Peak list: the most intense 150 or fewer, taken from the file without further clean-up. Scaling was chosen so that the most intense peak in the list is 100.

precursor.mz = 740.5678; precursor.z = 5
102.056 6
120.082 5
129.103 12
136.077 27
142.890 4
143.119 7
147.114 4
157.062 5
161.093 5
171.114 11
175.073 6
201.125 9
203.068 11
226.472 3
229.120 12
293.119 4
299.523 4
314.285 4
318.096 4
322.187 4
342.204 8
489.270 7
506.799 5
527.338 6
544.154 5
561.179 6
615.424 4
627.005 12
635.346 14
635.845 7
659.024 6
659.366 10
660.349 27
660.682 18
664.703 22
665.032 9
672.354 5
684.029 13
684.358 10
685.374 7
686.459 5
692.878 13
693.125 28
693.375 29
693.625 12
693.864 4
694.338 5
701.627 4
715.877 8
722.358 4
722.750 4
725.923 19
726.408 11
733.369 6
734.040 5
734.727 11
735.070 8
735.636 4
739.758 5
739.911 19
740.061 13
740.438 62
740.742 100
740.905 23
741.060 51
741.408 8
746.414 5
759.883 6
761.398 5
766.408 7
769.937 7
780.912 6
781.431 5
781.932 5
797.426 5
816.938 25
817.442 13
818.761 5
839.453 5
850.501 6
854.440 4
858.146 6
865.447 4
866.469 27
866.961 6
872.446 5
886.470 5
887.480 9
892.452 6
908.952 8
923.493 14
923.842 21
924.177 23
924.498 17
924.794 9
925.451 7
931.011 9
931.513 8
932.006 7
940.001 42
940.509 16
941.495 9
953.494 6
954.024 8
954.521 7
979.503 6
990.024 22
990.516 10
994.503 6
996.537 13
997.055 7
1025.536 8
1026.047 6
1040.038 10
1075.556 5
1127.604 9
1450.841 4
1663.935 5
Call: SDDNEEAVANRLDVYEAQTQPLIDYYAGKGLLK
Assignment confidence: strong, 90%
Close rivals: nothing close
Monoisotopic mass: 3697.8111 Da
Mass error: -2.3 ppm
Matched intensity: 15%
Bonds covered: 11 of 32
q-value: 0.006
Protein match: Adenylate kinase (adk, A0A1M6DJV5)
Observed mass: 3697.803 Da
Peak annotations:
136.077: immonium Y
725.923: y_13^2+
923.493: y_24^3+
627.005: y_17^3+
129.103: y_1-H2O
203.068: b_2
1127.604: y_10
931.011: y_17-H2O^2+
342.204: internal-LID
931.513: y_17-H2O^2+ 13C
932.006: y_17-H2O^2+ 13C2
175.073: a_2
102.056: immonium E
561.179: b_5
506.799: y_9^2+
781.932: y_14-NH3^2+ 13C
686.459: y_7
781.431: y_14-NH3^2+
544.154: b_5-NH3
1450.841: y_13
615.424: y_6
318.096: b_3
147.114: y_1

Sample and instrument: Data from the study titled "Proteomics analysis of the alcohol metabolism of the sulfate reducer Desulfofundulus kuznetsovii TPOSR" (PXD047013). Origin (species): Desulfofundulus sp. TPOSR. Recorded for this sample: strain: TPOSR (DSM 110707); genome: GCF_011393055.1; material: cells; treatment: lactate (20 mM) as electron donor; time: mid-exponential phase. The peptides come from proteins digested with trypsin. Spectra from Orbitrap Exploris 480, fragmentation method HCD.